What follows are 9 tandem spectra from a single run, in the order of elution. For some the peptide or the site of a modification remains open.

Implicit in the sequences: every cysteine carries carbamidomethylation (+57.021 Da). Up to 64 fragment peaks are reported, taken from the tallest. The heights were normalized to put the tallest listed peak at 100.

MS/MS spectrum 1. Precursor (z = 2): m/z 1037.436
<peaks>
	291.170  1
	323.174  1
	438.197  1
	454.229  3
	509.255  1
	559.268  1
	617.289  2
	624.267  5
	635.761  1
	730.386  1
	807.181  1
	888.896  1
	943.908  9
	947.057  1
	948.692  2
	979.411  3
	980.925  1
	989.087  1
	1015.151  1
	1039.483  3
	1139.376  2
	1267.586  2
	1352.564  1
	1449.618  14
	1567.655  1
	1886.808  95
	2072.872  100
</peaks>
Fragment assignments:
  1449.618 b11
Sequence: EEHLYCIWCGTAYEDK (tentative, 60%)
Neutral mass: 2072.857 Da

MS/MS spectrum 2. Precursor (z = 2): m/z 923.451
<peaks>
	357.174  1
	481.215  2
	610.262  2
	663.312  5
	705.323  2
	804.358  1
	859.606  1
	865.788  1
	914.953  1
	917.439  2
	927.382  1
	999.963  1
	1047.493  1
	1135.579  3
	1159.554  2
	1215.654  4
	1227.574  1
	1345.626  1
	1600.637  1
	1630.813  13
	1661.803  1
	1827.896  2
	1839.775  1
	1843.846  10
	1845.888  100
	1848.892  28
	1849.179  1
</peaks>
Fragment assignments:
  481.215 b4
  610.262 b5
  663.312 y7
  914.953 p-NH3^2
  1135.579 y11
  1630.813 y15
  1845.888 p
Sequence: SQHQETPVYLGATAGMR (good, 90%)
Neutral mass: 1844.887 Da

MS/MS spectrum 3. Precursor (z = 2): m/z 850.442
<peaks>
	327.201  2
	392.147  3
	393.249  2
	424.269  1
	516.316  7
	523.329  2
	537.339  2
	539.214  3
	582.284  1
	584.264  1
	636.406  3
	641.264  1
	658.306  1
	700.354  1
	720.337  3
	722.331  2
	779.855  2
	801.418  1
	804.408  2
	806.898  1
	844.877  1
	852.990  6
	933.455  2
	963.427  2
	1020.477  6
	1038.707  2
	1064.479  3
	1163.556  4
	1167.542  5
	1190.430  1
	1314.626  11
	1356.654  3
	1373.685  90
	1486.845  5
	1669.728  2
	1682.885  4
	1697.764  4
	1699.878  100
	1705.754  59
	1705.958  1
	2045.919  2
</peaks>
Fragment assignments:
  327.201 b3
  537.339 b5
  582.284 y9^2
  636.406 b6
  720.337 y5
  963.427 y7
  1064.479 y8
  1163.556 y9
  1356.654 y11-NH3
  1373.685 y11
  1699.878 p
Sequence: VNIPLVTNEECQKR (good, 90%)
Neutral mass: 1698.869 Da

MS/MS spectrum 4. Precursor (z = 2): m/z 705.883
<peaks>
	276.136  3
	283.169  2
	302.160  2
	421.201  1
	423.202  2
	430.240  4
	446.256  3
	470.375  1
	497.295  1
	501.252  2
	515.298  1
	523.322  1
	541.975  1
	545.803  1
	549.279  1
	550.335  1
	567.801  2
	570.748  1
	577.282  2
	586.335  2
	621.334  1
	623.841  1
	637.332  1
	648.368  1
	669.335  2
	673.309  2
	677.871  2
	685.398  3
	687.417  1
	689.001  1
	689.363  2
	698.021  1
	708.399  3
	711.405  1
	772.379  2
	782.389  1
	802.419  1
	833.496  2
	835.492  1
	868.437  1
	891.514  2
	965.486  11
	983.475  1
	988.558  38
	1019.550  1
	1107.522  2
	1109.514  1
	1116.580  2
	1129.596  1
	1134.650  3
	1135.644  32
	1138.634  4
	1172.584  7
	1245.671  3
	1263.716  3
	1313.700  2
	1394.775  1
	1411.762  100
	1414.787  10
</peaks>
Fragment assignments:
  276.136 b2
  423.202 b3
  446.256 y8^2
  550.335 int(PGKPGI)
  577.282 b5
  623.841 y11-NH3^2
  689.363 y6-NH3
  802.419 b7
  891.514 y8
  988.558 y9
  1135.644 y10
  1245.671 y11-H2O
Sequence: FQFPGKPGIYTR (good, 90%)
Neutral mass: 1409.751 Da

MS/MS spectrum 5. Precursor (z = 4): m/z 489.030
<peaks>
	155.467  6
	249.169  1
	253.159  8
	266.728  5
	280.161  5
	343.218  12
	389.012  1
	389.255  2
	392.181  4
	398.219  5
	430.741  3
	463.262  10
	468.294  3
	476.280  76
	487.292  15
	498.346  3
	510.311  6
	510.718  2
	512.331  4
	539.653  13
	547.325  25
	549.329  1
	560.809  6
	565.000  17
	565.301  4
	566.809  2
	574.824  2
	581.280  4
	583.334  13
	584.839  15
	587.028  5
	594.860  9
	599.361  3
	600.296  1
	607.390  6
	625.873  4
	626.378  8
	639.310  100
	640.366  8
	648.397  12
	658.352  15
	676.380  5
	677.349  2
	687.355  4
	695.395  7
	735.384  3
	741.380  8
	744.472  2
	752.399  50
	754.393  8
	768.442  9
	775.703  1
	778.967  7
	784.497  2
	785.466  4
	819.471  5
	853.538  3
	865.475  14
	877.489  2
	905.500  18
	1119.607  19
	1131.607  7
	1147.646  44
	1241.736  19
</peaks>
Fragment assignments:
  389.255 y3
  398.219 b3
  476.280 y4
  547.325 y5
  565.000 y15^3
  574.824 b10-NH3^2
  581.280 b5-H2O
  583.334 b10^2
  658.352 y6-NH3
  695.395 b12-NH3^2
  1147.646 b10-H2O
  1241.736 y11
Sequence: FLHNSILRPSLQASTLR (good, 90%)
Neutral mass: 1952.091 Da

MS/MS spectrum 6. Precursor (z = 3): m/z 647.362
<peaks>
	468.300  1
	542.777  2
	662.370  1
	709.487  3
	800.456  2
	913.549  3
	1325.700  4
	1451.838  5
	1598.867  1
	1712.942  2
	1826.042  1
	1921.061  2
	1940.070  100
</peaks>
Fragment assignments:
  468.300 y4
  542.777 b10^2
  662.370 y12^2
  709.487 y6
  913.549 y8
  1451.838 y13
  1598.867 y14
Sequence: DLLFKDSAHGFLKVPPR (good, 90%)
Neutral mass: 1939.064 Da

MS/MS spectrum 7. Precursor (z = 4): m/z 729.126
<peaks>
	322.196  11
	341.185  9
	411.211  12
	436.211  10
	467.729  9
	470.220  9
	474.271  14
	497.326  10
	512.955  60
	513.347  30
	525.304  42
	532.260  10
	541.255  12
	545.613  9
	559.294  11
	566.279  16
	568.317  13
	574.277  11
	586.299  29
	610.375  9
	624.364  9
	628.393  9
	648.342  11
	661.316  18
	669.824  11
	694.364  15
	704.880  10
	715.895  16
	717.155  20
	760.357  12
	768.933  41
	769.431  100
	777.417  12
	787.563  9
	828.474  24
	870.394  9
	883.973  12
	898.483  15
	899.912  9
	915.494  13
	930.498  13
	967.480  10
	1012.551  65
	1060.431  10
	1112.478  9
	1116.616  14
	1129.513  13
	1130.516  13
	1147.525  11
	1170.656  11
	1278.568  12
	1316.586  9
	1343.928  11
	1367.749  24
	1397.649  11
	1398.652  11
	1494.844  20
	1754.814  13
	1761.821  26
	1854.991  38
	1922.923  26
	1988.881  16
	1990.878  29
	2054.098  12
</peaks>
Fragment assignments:
  512.955 y14^3
  525.304 int(PADKL)
  568.317 y5
  586.299 b6
  768.933 y14^2
  828.474 y7
  883.973 y16^2
  898.483 y8-NH3
  915.494 y8
  1012.551 y9
  1129.513 b12-H2O
  1130.516 b12-H2O+i
  1147.525 b12
  1278.568 b13
  2054.098 y19
Sequence: LTGAGWGGCTVSMVPADKLPSFLANVHK (good, 90%)
Neutral mass: 2912.475 Da

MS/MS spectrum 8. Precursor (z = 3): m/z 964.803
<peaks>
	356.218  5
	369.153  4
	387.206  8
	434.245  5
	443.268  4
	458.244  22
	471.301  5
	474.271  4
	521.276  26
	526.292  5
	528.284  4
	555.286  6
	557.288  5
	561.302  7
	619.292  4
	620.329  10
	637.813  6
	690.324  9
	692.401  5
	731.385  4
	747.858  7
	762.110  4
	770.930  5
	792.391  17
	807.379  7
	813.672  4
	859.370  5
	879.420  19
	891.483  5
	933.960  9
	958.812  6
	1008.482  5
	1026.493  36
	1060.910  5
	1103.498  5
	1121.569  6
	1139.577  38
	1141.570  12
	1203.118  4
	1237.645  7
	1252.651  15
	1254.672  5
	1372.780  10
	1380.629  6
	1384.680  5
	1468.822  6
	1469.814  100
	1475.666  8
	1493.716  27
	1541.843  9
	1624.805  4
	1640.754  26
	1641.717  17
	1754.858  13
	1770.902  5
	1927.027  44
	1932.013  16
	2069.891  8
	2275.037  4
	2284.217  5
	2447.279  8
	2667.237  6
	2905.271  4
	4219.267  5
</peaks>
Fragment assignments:
  356.218 b3
  434.245 y3
  521.276 y4
  620.329 y5
  792.391 y7
  859.370 b7
  879.420 y8
  1008.482 y9-H2O
  1026.493 y9
  1121.569 y10-H2O
  1139.577 y10
  1252.651 y11
Sequence: ILEDMQEEDYLNFILFSGDVSTWK (good, 90%)
Neutral mass: 2891.387 Da

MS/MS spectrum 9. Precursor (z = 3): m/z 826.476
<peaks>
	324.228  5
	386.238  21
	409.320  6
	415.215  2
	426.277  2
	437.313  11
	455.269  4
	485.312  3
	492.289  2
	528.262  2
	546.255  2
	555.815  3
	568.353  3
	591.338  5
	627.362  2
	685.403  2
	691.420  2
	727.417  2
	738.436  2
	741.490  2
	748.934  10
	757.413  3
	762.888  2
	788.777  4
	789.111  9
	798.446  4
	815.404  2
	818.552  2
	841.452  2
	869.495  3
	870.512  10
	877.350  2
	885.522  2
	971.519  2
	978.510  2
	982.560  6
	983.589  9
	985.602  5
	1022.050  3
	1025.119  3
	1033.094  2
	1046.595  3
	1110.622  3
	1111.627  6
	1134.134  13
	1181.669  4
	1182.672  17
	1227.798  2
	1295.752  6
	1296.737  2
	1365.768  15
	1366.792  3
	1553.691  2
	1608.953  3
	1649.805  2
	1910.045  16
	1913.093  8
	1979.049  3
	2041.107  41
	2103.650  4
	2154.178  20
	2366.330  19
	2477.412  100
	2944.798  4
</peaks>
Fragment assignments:
  324.228 b3
  409.320 a4
  437.313 b4
  788.777 y21^3
  789.111 y21^3+i
  1134.134 y20^2
  1182.672 y21^2
  2041.107 y18
  2154.178 y19
  2477.412 p
Sequence: LPLLPPESPGPLRQRHVACLAR (tentative, 60%)
Neutral mass: 2476.406 Da

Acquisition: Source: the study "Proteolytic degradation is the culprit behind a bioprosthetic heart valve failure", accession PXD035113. The biological source of the sample is Homo sapiens. The digest was prepared with trypsin. The peptides were measured on maXis.